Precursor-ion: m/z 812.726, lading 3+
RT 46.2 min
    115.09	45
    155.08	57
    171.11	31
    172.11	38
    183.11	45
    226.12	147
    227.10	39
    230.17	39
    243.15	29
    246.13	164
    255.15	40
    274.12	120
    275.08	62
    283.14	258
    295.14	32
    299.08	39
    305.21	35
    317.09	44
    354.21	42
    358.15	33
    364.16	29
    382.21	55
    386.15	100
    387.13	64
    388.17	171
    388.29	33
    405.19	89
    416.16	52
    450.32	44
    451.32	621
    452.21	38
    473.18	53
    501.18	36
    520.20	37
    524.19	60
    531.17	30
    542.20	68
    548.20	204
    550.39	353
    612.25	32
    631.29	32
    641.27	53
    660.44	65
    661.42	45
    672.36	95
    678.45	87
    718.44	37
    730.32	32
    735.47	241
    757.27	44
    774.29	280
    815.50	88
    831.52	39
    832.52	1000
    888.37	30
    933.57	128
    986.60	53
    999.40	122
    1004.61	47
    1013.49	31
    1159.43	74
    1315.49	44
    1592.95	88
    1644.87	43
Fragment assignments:
y1 +K(tmtpro): 451.32
y2 +V: 550.39
y3 +Q: 678.45
y4 +G: 735.47
y5 +P: 832.52
y6 +T: 933.57
y7 +A: 1004.61
b2 +C(cam)L: 274.12
b3 +N: 388.17
b4 +C(cam): 548.20
b6 +PE: 774.29
b8 +PQ: 999.40
b9 +C(cam): 1159.43
y3-H2O: 660.44
y3-NH3: 661.42
y4-NH3: 718.44
y5-NH3: 815.50
y7-H2O: 986.60
y13-H2O: 1644.87
b4-NH3: 531.17
b6-NH3: 757.27
b11-H2O: 1315.49
a2: 246.13
a4: 520.20
int PG: 155.08
int VA: 171.11
int PQ: 226.12
int PE: 227.10
int NC(cam): 275.08
int PGQ: 283.14
int PGQV: 382.21
int PQC(cam): 386.15
int C(cam)PE: 387.13
int PEPQ: 452.21
int PQC(cam)S: 473.18
int NC(cam)PE: 501.18
int PEPQC(cam): 612.25
cleaved tag: 305.21
First choice: C(cam)LNC(cam)PEPQC(cam)SSVATPGQVK(tmtpro)
Assignment confidence: 0.99
Calculated monoisotopic mass: 2435.1568 Da
Bond coverage: 13 of 18
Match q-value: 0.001
Precursor neutral mass: 2435.156 Da
Order not shown by the fragments: C1-L2, P5-E6, P7-Q8, S10-V12

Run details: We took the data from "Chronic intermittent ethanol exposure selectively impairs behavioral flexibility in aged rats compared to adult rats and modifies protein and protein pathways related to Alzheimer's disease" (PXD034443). The biological source of the sample is Rattus norvegicus. Experimental condition: material: hippocampus; time: young adult (8 weeks old at start); tmt mix: ethanol gavage and water gavage rats; fraction: 14. Proteolysis: trypsin. Instrument of acquisition: Q Exactive HF.